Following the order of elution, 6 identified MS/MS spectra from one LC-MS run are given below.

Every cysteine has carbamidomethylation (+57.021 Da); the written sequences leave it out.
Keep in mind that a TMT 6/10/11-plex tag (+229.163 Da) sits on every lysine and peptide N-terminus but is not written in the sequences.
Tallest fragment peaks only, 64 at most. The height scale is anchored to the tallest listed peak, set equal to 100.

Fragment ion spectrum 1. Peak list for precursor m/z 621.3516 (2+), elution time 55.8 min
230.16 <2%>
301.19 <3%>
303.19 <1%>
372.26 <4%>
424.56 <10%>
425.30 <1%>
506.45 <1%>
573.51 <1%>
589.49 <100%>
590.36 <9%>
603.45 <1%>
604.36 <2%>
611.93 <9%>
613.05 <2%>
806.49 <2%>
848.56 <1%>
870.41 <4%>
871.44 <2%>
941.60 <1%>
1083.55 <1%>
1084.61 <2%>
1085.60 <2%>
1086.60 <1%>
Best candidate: AAPYSM(+15.99)K
How sure: 90%
Fragment ions: 611.93 precursor-H2O^2, 372.26 b2, 870.41 y5, 301.19 b1, 871.44 y5+i

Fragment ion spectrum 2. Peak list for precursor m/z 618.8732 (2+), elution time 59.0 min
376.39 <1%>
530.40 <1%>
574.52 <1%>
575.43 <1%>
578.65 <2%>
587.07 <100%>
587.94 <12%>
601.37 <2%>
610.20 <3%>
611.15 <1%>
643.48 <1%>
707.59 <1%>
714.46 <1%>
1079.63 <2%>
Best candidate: SNVALM(+15.99)K
How sure: 90%
Fragment ions: 610.20 precursor-H2O^2, 601.37 b4, 530.40 b3, 376.39 y1, 714.46 b5

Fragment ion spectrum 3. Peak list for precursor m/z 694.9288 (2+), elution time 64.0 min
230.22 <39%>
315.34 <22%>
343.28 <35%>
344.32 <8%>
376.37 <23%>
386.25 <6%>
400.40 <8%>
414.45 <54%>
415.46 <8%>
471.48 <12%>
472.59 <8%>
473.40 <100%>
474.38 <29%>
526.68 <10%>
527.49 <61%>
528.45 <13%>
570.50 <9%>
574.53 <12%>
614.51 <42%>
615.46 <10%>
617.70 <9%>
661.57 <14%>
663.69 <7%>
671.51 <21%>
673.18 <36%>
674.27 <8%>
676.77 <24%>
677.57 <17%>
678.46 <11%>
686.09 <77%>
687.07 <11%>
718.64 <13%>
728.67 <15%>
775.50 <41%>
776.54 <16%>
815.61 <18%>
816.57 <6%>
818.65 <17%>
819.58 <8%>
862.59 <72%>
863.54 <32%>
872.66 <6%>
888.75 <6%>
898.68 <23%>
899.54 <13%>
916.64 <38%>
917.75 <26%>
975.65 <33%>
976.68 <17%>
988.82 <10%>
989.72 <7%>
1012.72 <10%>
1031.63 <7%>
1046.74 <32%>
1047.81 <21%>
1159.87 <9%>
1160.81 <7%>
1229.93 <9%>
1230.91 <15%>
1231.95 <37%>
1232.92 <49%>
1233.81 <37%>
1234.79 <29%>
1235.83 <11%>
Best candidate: LALSGGSTPK
How sure: 99%
Fragment ions: 473.40 y2, 686.09 precursor-H2O^2, 862.59 y7, 527.49 b3, 414.45 b2, 614.51 b4, 775.50 y6, 916.64 b8, 343.28 b1, 975.65 y8, 1046.74 y9, 863.54 y7+i, 474.38 y2+i, 917.75 b8+i, 898.68 b8-H2O, 376.37 y1, 315.34 a1, 1047.81 y9+i, 671.51 b5, 815.61 b7, 976.68 y8+i, 776.54 y6+i, 728.67 b6, 661.57 y4, 718.64 y5, 528.45 b3+i, 899.54 b8-H2O+i, 574.53 y3, 615.46 b4+i, 415.46 b2+i, 888.75 a8, 386.25 a2, 816.57 b7+i

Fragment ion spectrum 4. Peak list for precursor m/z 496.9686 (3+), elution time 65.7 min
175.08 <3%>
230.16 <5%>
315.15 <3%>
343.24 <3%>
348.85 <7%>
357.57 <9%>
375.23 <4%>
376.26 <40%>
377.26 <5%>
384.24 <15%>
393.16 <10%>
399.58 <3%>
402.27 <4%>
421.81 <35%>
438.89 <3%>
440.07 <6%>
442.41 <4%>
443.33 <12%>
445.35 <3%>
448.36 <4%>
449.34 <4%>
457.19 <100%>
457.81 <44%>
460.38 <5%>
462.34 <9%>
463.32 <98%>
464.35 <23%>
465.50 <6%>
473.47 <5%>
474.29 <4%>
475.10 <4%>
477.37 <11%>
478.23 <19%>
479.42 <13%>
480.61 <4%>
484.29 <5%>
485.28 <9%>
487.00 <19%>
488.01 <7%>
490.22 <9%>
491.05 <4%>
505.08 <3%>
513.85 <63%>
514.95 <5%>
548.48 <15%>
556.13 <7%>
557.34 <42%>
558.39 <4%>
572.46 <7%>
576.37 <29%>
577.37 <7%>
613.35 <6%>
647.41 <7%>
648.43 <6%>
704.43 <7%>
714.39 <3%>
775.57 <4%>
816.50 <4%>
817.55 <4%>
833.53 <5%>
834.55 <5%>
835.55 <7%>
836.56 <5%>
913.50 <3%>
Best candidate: FHVTAGALSK
How sure: 99%
Fragment ions: 457.19 b7^2, 463.32 y2, 513.85 b8^2, 376.26 y1, 421.81 b6^2, 576.37 y3, 464.35 y2+i, 384.24 b5-H2O^2, 548.48 b9-H2O^2 or y9-NH3^2, 393.16 b5^2, 357.57 b4^2, 647.41 y4, 704.43 y5, 577.37 y3+i, 613.35 b3, 775.57 y6, 438.89 y7^2, 913.50 b7, 714.39 b4

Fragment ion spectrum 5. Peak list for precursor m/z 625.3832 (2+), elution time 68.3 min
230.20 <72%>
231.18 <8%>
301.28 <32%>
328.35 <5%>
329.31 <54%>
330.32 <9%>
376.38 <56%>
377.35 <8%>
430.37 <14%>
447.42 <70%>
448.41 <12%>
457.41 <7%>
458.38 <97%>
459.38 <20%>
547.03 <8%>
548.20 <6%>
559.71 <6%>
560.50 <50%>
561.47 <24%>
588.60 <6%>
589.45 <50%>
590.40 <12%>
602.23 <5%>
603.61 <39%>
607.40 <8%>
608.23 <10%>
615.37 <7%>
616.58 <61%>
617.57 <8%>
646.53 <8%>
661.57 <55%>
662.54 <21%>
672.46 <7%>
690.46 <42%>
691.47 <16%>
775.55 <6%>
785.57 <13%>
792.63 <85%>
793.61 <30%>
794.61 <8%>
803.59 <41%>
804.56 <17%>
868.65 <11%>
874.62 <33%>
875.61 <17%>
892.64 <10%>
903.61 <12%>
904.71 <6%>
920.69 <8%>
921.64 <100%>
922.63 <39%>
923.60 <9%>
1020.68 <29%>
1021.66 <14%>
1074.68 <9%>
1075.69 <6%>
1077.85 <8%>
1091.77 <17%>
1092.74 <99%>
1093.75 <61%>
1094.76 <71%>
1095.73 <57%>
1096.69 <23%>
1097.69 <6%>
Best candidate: VEMTLAK
How sure: 99%
Fragment ions: 921.64 y6, 458.38 b2, 792.63 y5, 447.42 y2, 616.58 precursor-H2O^2, 376.38 y1, 661.57 y4, 329.31 b1, 560.50 y3, 589.45 b3, 690.46 b4, 803.59 b5, 922.63 y6+i, 874.62 b6, 301.28 a1, 793.61 y5+i, 662.54 y4+i, 459.38 b2+i, 804.56 b5+i, 875.61 b6+i, 691.47 b4+i, 430.37 a2 or y2-NH3, 785.57 b5-H2O, 590.40 b3+i, 448.41 y2+i, 903.61 y6-H2O, 377.35 y1+i, 672.46 b4-H2O, 904.71 y6-H2O+i

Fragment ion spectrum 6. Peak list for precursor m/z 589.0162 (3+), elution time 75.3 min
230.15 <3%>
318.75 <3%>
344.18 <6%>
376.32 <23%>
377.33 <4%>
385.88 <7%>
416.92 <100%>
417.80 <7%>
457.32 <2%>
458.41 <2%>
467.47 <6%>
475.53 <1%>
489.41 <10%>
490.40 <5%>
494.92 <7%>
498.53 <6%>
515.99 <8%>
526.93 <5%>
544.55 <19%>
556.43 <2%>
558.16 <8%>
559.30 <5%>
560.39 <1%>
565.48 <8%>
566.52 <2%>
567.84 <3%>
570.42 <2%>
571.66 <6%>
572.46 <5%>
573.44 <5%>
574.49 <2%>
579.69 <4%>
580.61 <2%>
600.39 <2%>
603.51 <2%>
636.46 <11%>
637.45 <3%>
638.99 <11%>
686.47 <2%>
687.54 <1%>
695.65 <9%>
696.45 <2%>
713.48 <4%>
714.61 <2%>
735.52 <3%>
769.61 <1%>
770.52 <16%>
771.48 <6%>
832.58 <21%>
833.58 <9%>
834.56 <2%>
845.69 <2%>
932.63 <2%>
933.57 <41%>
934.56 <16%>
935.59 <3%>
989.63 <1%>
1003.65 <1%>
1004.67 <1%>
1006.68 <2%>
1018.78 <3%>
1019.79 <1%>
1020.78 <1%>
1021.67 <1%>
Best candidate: VAAEIGYPVM(+15.99)IK
How sure: 99%
Fragment ions: 416.92 y5^2, 933.57 b7, 376.32 y1, 832.58 y5, 934.56 b7+i, 770.52 b6, 636.46 y3, 638.99 b10^2 or y9-H2O^2, 489.41 y2, 695.65 b11^2, 833.58 y5+i, 515.99 b8^2, 565.48 b9^2, 385.88 b6^2, 467.47 b7^2, 498.53 y6^2, 771.48 b6+i, 526.93 y7^2, 713.48 b5, 377.33 y1+i, 637.45 y3+i, 318.75 y3^2, 735.52 y4, 600.39 b4, 714.61 b5+i

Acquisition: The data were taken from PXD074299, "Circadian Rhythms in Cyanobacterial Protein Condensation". The sample was prepared from Synechococcus elongatus PCC 7942 = FACHB-805. Recorded for this sample: strain: PCC 7942; time: dusk; extract: soluble supernatant fraction. Protein digestion was performed with trypsin. Measured on Orbitrap Fusion Lumos (CID). Expect fragment mass errors of up to 0.5 m/z.